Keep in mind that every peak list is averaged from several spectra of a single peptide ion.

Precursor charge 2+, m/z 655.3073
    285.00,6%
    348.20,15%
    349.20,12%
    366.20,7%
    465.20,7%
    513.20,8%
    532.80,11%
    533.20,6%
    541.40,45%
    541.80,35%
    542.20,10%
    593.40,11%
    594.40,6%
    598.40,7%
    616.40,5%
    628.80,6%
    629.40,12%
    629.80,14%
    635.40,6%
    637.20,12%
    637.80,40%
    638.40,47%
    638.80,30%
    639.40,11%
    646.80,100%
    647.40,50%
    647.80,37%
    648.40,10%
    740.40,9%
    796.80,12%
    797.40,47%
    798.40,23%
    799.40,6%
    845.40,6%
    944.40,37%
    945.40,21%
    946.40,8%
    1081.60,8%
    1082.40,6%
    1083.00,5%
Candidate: NNHFGFGAGNFK
Match confidence: 99%
Also possible: -
Modified residues: none
Chemical formula: C60H80N18O16
Monoisotopic mass: 1308.6000 Da
Intensity explained: 35%
Backbone bonds with an ion: 7 of 11
Organism: Danio rerio
Assigned peaks: y8 = 797.40, y10++ = 541.40, y9 = 944.40, y8 13C = 798.40, y9 13C = 945.40, b3-H2O = 348.20, y6 = 593.40, y7 = 740.40, b4 = 513.20, y10 = 1081.60, y4 = 465.20, y11++ = 598.40, b3 = 366.20, b8 = 845.40, y10 13C = 1082.40, y6 13C = 594.40

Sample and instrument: Origin (species): Danio rerio. Note that fragmentation was by CID. MS2 resolution: low (0.5 m/z tolerance).